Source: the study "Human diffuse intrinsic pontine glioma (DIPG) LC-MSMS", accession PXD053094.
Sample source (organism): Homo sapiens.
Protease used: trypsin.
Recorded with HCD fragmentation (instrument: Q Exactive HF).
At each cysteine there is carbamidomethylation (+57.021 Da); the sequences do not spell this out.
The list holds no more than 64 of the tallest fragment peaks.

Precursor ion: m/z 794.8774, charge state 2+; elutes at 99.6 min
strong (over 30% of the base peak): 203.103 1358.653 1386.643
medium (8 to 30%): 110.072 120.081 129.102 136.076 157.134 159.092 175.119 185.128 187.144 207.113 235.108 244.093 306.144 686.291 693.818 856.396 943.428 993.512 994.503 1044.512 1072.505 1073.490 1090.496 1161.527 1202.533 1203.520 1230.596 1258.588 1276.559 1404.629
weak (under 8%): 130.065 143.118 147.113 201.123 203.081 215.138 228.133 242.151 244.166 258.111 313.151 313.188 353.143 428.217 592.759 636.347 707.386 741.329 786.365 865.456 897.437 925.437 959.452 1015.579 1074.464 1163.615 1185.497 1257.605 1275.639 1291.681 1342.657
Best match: not identified
Precursor neutral mass: 1587.740 Da